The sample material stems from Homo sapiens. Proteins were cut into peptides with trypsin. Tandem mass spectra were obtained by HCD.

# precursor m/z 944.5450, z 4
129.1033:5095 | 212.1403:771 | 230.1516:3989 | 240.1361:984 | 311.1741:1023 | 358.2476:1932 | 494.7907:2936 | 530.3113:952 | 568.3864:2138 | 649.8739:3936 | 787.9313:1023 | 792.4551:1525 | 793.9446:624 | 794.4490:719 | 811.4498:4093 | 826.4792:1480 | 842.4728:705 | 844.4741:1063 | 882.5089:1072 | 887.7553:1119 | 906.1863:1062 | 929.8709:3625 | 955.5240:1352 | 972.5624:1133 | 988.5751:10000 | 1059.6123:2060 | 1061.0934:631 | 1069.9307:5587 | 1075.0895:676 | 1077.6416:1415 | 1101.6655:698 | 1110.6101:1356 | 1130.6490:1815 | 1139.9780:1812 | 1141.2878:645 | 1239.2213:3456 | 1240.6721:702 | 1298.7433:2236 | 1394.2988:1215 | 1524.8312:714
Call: TKKPLPPTPEEDQILKKPLPPEPAAAPVSTSELKK
Match probability: 90%
PTMs: none
Intensity explained: 88%
Backbone bonds with an ion: 13 of 34
From protein: Tyrosine-protein kinase BTK (BTK, Q06187)
Order taken from the database: T1-K2, P4-L5, P6-I14, P18-L19, P21-E22, P23-A24, P27-V28, S29-K35
Assigned peaks: 129.1033 [y1-H2O], 212.1403 [b2-H2O], 230.1516 [b2], 240.1361 [int. PAA], 311.1741 [int. PAAA], 358.2476 [b3], 494.7907 [y9++], 530.3113 [y10++], 568.3864 [b5], 649.8739 [y13++], 787.9313 [b14++], 792.4551 [y7], 811.4498 [y16++], 826.4792 [b22+++], 844.4741 [b15++], 882.5089 [b24+++], 906.1863 [b25+++], 929.8709 [b26+++], 972.5624 [b17++], 988.5751 [y9], 1059.6123 [y10], 1069.9307 [y30+++], 1077.6416 [b19++], 1130.6490 [y11], 1139.9780 [y32+++], 1239.2213 [b22++], 1298.7433 [y13], 1394.2988 [b26++], 1524.8312 [y15]